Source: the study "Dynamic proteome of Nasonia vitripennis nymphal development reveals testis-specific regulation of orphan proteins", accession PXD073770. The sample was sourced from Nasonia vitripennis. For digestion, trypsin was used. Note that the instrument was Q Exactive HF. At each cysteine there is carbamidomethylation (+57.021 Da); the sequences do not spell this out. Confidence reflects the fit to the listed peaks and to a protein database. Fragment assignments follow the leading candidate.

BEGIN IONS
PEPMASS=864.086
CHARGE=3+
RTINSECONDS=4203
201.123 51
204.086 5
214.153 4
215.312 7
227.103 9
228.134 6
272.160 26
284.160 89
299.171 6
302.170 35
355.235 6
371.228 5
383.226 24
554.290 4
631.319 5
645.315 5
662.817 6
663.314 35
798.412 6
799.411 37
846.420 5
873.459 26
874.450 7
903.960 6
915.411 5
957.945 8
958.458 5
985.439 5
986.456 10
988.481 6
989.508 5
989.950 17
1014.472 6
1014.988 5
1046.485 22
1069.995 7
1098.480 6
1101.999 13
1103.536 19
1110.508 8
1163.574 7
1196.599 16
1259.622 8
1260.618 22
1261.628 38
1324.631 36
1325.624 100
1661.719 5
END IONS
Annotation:
m/z 201.123: b2+
m/z 272.160: b3+
m/z 299.171: int. AVQ
m/z 371.228: b4+
m/z 798.412: b8-H2O+
m/z 799.411: b8-NH3+
m/z 873.459: y8+
m/z 957.945: y18-CH4SO++
m/z 988.481: y9+
m/z 989.950: y18++
m/z 1046.485: y19++
m/z 1101.999: y20-NH3++
m/z 1110.508: y20++
m/z 1661.719: y15+
First choice: SLAVQLGM(ox)IDEEGKDDPANAMTIR
Est. probability: 90%
Formula: C107H180N30O40S2 | Organism: Nasonia vitripennis | Order taken from the database: S1-L2, G7-I9, D10-D15, P17-R24